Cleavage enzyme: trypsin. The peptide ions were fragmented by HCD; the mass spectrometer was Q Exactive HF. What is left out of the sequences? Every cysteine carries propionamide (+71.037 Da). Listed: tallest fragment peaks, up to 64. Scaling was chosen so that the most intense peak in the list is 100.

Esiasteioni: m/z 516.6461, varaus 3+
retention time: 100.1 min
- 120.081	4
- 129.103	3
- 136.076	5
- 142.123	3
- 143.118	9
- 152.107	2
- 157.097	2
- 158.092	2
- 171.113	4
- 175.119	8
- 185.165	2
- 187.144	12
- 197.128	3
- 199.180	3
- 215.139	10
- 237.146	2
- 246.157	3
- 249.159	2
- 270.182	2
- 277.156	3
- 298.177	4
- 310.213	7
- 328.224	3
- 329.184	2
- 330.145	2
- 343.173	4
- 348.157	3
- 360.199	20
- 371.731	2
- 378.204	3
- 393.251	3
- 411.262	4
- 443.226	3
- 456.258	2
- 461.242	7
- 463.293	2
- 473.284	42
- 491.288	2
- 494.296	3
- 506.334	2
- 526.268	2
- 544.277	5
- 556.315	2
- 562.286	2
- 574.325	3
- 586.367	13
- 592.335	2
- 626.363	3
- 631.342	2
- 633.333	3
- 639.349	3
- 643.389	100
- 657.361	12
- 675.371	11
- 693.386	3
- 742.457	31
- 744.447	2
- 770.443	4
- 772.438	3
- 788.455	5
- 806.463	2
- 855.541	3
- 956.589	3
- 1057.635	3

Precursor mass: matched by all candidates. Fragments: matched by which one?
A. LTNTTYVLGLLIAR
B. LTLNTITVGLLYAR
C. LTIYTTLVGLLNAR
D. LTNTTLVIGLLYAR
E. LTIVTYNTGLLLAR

C. Matched b and y fragment ions: 4 for A, 4 for B, 18 for C, 4 for D and 4 for E.

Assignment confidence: firm
Matched peaks: 129.10 (internal VG-CO); 136.08 (immonium Y); 143.12 (internal GL-CO); 157.10 (internal VG); 158.09 (y(1)-NH3); 171.11 (internal GL); 175.12 (y(1)); 187.14 (a(2)); 197.13 (b(2)-H2O); 215.14 (b(2)); 237.15 (y(4)^2); 246.16 (y(2)); 249.16 (internal IY-CO); 270.18 (internal LVG); 277.16 (internal IY); 310.21 (b(3)-H2O); 328.22 (b(3)); 343.17 (y(3)-NH3); 360.20 (y(3)); 371.73 (y(7)^2); 378.20 (internal TIY); 456.26 (y(4)-NH3); 463.29 (a(4)); 473.28 (y(4)); 491.29 (b(4)); 574.33 (b(5)-H2O); 586.37 (y(5)); 592.34 (b(5)); 626.36 (y(6)-NH3); 643.39 (y(6)); 675.37 (b(6)-H2O); 693.39 (b(6)); 742.46 (y(7)); 788.46 (b(7)-H2O); 806.46 (b(7)); 855.54 (y(8)); 956.59 (y(9)); 1057.64 (y(10))